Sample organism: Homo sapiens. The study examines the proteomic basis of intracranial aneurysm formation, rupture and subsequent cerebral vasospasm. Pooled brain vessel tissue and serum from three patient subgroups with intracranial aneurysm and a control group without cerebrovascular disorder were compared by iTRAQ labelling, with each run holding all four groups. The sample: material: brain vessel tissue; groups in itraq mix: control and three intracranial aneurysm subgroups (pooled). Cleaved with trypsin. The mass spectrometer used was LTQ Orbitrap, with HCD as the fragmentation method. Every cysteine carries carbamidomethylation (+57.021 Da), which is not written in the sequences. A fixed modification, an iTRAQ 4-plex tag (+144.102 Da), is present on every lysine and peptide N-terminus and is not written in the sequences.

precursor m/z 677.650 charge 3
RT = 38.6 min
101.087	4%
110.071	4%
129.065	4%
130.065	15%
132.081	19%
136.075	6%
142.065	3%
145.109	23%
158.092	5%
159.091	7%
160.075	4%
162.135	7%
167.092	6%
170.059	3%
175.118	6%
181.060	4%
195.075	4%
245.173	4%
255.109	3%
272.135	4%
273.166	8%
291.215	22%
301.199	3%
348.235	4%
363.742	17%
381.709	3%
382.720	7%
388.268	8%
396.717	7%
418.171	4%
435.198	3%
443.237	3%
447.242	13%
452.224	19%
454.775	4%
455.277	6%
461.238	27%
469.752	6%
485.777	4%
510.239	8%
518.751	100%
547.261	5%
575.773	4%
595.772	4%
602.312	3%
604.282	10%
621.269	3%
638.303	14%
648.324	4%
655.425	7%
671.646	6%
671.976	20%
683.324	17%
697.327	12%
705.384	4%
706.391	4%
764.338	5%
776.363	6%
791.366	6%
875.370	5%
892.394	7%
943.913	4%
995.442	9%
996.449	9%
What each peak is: 175.118 -> y1 | 452.224 -> y3 | 638.303 -> y4 | 995.442 -> y8 | 273.166 -> b1 | 396.717 -> b4++ | 461.238 -> b5++ | 518.751 -> b6++ | 547.261 -> b7++ | 575.773 -> b8++ | 604.282 -> b9++ | 697.327 -> b10++ | 158.092 -> y1-NH3 | 272.135 -> y2-NH3 | 435.198 -> y3-NH3 | 791.366 -> y12-NH3++ | 510.239 -> b6-NH3++ | 595.772 -> b9-NH3++ | 245.173 -> a1 | 671.646 -> precursor-H2O+++ | 671.976 -> precursor-NH3+++ | 136.075 -> Imm-Y | 159.091 -> Imm-W | 145.109 -> intact tag | 996.449 -> y8 M+1
Possible identities:
  QCSKEDGGGWWYNR 99%
Share of listed intensity explained: 56%; Backbone bonds with an ion: 10 of 13; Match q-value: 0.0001; Taxon: Homo sapiens; Observed mass: 2029.928 Da